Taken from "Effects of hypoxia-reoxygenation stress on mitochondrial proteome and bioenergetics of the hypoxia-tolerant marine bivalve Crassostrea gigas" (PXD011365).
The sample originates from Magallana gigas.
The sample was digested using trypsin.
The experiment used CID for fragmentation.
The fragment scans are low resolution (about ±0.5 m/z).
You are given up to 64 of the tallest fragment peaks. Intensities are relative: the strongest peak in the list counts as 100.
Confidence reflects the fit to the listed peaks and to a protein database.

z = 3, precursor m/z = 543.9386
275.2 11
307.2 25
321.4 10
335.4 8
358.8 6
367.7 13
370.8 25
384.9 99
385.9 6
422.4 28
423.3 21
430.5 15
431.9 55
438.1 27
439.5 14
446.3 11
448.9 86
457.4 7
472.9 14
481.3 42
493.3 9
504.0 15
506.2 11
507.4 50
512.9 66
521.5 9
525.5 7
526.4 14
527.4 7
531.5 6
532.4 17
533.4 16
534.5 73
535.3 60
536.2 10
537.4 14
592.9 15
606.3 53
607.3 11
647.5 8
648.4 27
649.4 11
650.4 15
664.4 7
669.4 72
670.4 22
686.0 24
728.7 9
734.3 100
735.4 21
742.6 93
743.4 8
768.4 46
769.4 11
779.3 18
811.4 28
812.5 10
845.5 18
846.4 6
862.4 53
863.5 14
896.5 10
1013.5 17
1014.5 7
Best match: THLPGYVQQC[+57.0215]DALK (0.99)
Mods: carbamidomethylation on C10
Bonds covered: 8 of 13
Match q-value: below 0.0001
Protein: Peroxiredoxin-5 (CGI_10027917, K1R7F8)
Species: Magallana gigas
Precursor neutral mass: 1628.794 Da
Assigned peaks: 734.3 = y6, 384.9 = b7^2, 742.6 = b13^2, 448.9 = b8^2, 669.4 = b6, 512.9 = b9^2, 431.9 = y7^2, 862.4 = y7, 606.3 = y5, 768.4 = b7, 481.3 = y8^2, 686.0 = b12^2, 670.4 = b6 iso1, 735.4 = y6 iso1, 592.9 = b10^2, 650.4 = b11^2, 863.5 = y7 iso1, 367.7 = y6^2, 607.3 = y5 iso1, 769.4 = b7 iso1, 446.3 = y4, 896.5 = b8, 335.4 = b6^2